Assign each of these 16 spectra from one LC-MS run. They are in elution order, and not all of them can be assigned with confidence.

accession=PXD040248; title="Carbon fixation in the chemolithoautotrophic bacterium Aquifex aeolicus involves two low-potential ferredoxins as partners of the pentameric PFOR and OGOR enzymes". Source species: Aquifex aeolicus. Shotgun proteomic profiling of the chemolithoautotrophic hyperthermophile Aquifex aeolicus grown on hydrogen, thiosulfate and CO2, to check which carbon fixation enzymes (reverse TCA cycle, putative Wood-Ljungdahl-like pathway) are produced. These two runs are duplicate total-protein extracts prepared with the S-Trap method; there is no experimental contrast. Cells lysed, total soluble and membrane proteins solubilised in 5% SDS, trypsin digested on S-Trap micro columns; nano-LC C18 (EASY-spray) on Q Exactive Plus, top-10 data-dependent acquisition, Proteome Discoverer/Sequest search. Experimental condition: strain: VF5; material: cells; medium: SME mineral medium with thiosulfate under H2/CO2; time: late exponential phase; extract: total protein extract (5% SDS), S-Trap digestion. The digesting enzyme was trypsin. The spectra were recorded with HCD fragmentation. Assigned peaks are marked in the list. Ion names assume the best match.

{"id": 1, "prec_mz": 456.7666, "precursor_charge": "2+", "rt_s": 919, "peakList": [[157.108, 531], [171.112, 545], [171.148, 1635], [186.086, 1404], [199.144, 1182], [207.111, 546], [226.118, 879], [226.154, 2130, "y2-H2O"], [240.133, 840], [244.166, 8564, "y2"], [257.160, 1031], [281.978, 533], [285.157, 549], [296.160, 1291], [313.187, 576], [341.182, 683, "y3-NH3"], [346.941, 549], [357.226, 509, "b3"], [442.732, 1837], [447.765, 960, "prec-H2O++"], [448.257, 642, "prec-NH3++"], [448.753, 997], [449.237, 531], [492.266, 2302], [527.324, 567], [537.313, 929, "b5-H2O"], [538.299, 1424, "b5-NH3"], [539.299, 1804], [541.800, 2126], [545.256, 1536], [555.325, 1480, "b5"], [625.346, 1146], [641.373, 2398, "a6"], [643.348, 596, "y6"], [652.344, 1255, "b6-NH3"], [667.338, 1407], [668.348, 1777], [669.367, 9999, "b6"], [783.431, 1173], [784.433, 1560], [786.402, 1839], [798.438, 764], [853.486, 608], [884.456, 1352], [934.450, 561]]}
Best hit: RISPTNPK
Estimated probability: 0.95

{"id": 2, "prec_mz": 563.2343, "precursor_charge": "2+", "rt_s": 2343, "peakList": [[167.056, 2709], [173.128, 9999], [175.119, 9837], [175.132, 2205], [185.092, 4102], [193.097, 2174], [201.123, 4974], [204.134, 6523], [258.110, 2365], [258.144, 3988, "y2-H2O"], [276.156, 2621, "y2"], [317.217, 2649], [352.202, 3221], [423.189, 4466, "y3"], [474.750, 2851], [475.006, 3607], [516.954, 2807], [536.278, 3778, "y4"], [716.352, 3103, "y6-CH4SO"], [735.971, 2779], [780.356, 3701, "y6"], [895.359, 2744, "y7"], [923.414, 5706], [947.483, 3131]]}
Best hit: ETDDELM(ox)EK
Estimated probability: 0.99

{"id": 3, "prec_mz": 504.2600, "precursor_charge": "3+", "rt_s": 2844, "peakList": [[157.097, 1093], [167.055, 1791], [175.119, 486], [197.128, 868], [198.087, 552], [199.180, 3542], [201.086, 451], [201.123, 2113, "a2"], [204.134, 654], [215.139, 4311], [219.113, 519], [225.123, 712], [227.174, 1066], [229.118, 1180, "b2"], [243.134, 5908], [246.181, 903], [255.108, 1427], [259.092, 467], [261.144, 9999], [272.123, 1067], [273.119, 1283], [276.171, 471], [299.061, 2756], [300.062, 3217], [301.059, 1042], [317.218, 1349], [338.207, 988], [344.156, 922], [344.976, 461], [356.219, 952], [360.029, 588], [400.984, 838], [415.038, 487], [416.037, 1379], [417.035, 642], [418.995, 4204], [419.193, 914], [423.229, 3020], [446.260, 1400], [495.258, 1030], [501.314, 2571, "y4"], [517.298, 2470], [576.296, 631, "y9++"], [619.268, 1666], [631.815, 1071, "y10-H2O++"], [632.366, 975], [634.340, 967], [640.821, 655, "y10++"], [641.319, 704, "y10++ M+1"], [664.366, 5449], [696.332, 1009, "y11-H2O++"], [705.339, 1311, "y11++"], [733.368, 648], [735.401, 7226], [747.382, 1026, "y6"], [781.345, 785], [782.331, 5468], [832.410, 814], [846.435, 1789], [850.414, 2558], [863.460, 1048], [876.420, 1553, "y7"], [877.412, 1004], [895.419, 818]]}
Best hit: VEEFKEDMPTRK via the M+2 peak
Estimated probability: 0.80

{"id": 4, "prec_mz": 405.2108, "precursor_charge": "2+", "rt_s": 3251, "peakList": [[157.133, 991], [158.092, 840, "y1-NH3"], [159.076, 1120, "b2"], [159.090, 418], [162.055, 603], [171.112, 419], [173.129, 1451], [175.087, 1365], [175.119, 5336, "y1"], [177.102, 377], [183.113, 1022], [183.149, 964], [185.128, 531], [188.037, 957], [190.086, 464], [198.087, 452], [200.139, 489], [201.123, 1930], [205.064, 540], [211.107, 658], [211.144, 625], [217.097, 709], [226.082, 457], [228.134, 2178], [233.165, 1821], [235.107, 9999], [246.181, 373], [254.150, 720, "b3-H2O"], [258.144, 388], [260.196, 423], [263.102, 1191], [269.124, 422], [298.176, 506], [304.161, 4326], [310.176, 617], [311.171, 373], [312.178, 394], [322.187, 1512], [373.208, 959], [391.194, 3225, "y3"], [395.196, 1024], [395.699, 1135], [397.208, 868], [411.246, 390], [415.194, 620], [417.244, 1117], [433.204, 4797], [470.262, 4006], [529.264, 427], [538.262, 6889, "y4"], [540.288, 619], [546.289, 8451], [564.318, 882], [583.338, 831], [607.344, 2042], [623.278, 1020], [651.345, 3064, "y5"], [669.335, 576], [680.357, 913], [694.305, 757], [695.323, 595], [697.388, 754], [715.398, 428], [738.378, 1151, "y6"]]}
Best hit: ASLFTDR
Estimated probability: 0.99

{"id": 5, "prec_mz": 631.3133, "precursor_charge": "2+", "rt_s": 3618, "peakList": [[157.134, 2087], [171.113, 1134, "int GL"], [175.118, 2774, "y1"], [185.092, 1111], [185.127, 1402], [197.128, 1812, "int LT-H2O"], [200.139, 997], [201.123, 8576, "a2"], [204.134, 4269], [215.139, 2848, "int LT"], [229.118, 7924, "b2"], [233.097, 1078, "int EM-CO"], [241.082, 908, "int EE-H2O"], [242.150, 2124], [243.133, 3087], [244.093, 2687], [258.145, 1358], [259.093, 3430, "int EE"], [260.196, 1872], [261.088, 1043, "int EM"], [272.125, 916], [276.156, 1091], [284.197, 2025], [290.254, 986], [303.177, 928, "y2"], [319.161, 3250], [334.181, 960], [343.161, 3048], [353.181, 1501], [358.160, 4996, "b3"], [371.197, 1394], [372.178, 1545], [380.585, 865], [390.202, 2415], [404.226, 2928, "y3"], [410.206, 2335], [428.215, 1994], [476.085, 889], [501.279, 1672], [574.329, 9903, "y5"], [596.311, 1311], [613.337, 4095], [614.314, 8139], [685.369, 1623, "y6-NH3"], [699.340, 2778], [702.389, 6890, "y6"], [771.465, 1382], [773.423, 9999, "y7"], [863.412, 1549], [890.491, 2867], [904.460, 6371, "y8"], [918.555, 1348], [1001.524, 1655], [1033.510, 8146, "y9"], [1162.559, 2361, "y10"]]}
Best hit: VEEMAQGLTQR
Estimated probability: 0.99

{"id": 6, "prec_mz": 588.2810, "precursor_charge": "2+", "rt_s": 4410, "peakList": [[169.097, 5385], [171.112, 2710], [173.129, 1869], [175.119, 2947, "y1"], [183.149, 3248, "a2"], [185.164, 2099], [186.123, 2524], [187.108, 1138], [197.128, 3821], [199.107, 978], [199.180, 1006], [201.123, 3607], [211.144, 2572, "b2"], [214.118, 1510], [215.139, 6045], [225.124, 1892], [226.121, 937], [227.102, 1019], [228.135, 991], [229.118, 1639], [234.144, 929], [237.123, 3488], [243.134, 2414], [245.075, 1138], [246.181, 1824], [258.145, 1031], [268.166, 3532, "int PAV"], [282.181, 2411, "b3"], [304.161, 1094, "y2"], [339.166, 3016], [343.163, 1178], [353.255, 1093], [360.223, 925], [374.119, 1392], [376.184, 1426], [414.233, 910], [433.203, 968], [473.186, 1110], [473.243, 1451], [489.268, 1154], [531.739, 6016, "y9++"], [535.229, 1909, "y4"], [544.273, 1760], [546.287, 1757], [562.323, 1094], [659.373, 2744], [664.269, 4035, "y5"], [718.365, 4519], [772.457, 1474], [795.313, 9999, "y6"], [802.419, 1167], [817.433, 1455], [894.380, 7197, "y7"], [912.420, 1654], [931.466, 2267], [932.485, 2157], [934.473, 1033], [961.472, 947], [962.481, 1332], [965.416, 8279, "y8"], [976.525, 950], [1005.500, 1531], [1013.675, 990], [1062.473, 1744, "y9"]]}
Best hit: LPAVMEAC(cam)ER
Estimated probability: 0.99

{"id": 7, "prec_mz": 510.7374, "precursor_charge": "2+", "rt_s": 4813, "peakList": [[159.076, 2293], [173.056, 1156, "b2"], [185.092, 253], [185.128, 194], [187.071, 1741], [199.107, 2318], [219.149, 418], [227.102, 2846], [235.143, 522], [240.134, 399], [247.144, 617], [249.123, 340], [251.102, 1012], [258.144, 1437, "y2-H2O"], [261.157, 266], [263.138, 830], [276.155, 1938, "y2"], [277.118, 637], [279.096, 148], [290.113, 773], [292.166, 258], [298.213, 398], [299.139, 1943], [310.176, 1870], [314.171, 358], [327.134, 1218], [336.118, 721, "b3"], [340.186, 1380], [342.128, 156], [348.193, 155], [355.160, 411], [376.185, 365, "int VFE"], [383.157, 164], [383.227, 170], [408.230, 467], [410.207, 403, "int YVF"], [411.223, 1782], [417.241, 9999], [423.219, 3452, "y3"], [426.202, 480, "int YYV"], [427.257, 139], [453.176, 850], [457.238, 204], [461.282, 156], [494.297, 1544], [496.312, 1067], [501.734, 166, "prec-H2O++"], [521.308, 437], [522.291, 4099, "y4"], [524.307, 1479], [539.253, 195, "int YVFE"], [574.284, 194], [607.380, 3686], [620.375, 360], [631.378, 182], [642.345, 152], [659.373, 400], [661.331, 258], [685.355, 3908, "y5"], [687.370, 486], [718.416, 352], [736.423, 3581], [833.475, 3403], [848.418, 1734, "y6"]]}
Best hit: GDYYVFEK
Estimated probability: 0.99

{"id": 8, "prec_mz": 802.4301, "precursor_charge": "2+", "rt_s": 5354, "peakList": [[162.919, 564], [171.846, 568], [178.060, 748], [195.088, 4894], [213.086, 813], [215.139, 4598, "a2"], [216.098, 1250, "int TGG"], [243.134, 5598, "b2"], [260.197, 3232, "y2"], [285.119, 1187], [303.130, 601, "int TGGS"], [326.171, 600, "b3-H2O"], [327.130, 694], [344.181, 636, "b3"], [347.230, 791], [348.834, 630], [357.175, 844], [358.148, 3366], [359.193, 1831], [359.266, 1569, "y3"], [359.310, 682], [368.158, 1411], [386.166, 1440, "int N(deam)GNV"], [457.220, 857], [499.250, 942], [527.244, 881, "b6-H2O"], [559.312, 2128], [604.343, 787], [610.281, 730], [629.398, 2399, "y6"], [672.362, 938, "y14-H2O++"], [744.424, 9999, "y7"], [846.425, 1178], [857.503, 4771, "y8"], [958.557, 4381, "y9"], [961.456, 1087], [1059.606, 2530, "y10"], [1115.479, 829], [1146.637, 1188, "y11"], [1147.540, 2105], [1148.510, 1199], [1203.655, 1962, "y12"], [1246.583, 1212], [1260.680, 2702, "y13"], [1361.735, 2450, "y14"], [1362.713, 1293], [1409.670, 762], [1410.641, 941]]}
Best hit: LETGGSTTIN(deam)GNVVIK
Estimated probability: 0.99

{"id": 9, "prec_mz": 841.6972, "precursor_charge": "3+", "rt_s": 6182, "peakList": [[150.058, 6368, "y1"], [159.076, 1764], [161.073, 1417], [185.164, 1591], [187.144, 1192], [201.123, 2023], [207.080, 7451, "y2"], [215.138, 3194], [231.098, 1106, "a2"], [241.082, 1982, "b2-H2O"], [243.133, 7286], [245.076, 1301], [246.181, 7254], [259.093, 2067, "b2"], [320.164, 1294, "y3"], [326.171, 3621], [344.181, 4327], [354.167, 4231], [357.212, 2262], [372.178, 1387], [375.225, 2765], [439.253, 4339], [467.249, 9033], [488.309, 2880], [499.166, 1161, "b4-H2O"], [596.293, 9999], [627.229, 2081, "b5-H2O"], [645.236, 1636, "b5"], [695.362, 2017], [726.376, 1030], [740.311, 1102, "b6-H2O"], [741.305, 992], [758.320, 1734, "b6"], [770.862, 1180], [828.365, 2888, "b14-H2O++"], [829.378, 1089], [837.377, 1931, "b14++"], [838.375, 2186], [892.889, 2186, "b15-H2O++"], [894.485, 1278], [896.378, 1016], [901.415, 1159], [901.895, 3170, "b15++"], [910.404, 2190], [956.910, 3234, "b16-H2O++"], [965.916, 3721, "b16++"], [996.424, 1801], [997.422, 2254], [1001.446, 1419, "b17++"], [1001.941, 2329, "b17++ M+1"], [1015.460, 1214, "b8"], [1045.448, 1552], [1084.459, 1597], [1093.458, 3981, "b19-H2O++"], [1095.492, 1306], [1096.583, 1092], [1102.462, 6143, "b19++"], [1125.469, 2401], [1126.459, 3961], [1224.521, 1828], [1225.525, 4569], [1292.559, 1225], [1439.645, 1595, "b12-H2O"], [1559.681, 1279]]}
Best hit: EEEEQIKEGHTFTDEQASDLGM
Estimated probability: 0.99

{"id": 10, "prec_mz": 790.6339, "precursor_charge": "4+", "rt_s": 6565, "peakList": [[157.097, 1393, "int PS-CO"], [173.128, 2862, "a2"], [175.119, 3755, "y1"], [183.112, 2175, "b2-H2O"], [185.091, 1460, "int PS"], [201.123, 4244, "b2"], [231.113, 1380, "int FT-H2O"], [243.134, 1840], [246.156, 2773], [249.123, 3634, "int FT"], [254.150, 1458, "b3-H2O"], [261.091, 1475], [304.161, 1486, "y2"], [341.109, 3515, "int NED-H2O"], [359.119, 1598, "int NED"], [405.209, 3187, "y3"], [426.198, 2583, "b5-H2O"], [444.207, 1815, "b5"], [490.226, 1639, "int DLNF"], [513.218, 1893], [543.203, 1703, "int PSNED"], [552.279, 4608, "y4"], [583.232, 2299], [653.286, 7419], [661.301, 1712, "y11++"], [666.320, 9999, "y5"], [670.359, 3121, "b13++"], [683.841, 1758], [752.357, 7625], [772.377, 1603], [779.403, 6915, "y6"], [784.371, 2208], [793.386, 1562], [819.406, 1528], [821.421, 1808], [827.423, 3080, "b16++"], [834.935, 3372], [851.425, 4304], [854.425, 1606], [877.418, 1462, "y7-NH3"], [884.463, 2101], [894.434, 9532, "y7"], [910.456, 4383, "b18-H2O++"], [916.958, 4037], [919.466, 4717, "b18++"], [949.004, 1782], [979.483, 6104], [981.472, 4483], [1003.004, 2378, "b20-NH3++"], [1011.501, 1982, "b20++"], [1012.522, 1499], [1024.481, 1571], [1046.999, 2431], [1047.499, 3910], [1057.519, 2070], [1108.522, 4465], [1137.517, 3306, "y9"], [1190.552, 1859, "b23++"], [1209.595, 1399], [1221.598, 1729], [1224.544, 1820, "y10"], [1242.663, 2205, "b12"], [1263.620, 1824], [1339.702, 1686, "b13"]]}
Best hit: LSAN(deam)GIIIAHNHPQGEPSPSNEDLNFTER via the M+1 peak
Estimated probability: 0.85
Could also be: LSANGIIIAHN(deam)HPQGEPSPSNEDLNFTER via the M+1 peak (0.05)

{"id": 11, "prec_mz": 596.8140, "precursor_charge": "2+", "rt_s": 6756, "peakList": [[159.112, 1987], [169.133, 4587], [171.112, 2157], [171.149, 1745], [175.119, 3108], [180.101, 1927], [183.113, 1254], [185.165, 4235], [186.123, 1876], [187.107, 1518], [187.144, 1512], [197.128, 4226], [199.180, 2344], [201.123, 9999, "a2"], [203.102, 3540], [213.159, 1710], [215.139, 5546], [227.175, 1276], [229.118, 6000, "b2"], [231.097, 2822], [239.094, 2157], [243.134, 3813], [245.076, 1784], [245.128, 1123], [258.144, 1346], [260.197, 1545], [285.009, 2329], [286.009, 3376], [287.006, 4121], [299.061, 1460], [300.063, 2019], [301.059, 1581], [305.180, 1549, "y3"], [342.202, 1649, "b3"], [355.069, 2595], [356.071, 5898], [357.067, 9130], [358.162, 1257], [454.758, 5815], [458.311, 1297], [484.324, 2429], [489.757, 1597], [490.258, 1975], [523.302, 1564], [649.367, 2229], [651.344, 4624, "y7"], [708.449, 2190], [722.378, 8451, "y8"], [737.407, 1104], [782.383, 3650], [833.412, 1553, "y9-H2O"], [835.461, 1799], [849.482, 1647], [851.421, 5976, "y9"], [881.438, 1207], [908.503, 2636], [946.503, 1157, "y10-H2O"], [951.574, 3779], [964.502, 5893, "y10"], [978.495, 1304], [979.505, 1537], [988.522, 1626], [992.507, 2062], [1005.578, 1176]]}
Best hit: DIIEAGFAAASK
Estimated probability: 0.85

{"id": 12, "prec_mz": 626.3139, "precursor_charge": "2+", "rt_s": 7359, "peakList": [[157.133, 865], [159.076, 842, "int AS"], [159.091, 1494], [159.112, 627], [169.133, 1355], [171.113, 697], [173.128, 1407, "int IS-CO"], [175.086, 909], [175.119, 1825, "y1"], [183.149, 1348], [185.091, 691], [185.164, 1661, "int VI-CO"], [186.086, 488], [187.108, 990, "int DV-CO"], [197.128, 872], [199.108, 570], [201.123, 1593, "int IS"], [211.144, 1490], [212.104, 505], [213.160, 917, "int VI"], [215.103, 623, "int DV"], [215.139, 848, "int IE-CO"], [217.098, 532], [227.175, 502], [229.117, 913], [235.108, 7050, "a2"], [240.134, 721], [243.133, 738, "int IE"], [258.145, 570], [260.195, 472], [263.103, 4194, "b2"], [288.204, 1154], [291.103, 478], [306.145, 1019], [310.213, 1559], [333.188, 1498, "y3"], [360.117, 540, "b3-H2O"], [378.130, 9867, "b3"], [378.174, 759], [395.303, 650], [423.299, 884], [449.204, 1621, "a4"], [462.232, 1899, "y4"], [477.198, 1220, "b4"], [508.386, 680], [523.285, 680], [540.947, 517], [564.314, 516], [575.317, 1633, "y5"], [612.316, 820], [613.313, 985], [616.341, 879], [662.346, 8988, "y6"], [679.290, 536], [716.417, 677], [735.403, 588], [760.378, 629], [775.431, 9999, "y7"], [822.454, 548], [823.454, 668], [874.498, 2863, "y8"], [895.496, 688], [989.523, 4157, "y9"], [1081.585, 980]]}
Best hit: DFDVISIEASR
Estimated probability: 0.99

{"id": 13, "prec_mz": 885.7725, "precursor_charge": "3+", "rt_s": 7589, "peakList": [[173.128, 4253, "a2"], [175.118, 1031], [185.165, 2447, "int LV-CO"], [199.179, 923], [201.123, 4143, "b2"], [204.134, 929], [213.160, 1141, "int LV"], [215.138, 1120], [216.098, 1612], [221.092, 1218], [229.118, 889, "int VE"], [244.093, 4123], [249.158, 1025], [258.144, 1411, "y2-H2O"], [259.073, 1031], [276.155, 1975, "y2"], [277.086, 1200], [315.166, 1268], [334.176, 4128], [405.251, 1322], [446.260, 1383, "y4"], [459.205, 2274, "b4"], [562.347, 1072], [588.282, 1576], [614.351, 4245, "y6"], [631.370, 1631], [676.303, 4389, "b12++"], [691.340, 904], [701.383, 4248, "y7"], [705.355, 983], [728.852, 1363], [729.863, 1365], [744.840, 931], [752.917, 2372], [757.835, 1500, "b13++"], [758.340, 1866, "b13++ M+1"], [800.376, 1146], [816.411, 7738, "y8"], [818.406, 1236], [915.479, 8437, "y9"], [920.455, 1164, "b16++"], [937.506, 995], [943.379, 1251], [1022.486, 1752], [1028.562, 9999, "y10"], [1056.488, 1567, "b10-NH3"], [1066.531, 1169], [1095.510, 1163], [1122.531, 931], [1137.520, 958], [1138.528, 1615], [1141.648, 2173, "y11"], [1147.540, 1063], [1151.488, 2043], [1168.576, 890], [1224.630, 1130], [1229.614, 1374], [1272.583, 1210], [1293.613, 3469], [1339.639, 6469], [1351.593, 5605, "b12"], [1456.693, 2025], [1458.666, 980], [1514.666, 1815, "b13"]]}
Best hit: TVEEIKN(deam)SGNYDYILVDSPAGIEK
Estimated probability: 0.55
Could also be: TVEEIKNSGN(deam)YDYILVDSPAGIEK (0.30)

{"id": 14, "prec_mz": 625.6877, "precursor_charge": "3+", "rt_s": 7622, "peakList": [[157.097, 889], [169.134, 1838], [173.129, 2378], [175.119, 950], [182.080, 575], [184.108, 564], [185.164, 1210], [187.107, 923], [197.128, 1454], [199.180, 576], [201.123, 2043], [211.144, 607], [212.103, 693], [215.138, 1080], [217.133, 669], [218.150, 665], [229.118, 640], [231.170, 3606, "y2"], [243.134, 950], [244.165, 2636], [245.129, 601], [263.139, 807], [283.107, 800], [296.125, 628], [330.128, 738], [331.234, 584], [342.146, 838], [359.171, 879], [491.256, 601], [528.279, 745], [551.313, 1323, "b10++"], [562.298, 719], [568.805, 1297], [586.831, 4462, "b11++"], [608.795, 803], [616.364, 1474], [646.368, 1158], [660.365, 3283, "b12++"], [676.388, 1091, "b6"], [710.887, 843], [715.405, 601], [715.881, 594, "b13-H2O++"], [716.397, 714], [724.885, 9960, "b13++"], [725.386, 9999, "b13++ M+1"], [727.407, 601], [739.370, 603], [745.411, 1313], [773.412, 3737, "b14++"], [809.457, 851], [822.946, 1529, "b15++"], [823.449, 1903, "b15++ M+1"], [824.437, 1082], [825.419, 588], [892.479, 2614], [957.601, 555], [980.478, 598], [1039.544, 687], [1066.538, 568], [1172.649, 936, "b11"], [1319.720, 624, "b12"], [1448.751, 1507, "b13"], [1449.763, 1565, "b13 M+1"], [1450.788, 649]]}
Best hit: APTLHRPSIQAFEPVLV
Estimated probability: 0.90

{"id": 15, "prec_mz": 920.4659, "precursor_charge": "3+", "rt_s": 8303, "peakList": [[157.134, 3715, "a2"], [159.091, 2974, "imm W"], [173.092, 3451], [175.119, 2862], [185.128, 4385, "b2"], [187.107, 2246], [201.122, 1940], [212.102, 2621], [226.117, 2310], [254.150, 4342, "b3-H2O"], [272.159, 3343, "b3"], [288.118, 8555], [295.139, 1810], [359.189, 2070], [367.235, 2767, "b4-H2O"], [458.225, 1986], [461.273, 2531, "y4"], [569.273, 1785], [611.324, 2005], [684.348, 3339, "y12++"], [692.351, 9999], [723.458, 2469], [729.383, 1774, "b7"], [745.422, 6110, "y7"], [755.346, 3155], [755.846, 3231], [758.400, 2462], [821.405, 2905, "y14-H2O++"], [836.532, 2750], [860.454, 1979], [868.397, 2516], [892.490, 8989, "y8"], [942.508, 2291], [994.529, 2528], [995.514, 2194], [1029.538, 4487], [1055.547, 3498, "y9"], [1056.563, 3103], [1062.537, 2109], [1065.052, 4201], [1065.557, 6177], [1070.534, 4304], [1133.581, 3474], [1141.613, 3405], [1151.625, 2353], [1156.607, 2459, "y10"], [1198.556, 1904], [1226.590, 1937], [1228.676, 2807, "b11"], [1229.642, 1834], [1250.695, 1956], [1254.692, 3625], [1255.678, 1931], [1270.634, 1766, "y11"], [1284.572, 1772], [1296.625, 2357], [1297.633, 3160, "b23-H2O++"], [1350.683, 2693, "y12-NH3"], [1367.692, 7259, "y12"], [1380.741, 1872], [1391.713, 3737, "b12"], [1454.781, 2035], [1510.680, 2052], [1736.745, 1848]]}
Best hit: ALSLWSAIKEEYPNTYFGNLSQVK via the M+1 peak
Estimated probability: 0.90

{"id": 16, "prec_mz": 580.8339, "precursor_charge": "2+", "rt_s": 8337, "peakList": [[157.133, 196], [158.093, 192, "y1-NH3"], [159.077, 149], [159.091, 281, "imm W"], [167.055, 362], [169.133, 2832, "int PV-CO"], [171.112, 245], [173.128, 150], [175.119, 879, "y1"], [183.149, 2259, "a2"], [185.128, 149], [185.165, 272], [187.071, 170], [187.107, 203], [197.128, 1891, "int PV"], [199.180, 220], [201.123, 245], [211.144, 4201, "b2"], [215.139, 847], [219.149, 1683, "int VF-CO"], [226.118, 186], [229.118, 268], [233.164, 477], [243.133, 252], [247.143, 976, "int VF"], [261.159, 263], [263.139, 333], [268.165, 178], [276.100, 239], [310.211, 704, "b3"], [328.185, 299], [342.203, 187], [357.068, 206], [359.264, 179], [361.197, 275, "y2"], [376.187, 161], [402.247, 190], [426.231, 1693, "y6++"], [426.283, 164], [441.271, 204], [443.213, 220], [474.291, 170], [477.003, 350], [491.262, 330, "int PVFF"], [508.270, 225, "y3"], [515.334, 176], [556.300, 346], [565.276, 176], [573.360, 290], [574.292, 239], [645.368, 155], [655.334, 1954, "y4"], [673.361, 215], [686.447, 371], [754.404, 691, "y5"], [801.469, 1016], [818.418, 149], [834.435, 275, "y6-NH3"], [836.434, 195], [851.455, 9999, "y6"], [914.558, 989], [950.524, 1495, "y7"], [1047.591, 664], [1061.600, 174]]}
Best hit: LPVPVFFWR
Estimated probability: 0.99